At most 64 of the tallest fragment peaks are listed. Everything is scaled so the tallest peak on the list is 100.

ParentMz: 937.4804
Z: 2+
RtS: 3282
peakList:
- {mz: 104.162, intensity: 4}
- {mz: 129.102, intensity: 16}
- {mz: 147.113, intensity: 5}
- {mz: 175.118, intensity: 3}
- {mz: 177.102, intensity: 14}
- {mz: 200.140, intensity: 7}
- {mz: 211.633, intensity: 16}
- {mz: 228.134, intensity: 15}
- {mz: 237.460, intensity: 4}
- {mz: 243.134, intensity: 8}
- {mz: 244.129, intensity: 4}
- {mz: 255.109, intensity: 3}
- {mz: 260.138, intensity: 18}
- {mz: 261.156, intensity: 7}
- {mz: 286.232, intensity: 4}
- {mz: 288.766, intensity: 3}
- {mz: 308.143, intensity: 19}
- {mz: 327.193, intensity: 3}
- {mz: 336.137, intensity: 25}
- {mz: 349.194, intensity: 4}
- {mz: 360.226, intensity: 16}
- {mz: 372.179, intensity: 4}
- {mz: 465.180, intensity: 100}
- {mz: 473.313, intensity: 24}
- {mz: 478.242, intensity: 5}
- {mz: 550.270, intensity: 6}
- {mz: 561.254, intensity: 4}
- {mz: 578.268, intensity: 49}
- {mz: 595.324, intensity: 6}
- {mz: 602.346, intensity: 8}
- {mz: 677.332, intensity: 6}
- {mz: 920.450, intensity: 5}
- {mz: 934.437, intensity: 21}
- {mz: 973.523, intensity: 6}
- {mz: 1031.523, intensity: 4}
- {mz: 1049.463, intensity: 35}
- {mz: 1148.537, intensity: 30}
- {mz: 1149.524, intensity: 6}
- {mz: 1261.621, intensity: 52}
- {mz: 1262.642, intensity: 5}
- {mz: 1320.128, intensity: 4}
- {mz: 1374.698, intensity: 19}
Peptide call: NLNGTILVDC(cam)GEDIKGR
Est. probability: 90%
Other possibilities: none
Mods: carbamidomethylation on C10
Monoisotopic mass: 1872.9364 Da
Share of listed intensity explained: 36%
Bonds covered: 8 of 16
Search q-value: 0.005
Protein's organism: Clostridioides difficile
Precursor neutral mass: 1872.946 Da
Residues whose order the peaks leave open: N1-L2, N3-T5, C10-D13, I14-G16
Labelled peaks: 175.118 [y1] | 200.140 [a2] | 228.134 [b2] | 473.313 [y4] | 595.324 [b6-18] | 934.437 [y8] | 1049.463 [y9] | 1148.537 [y10] | 1261.621 [y11] | 1374.698 [y12]

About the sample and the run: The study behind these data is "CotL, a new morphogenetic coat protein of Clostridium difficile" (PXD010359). Biological source: Clostridioides difficile 630. Conditions of this sample: strain: 630; material: spores; extract: total spore proteins, urea 8 M. For digestion, trypsin was used. MS/MS on Q Exactive HF, fragmentation by HCD.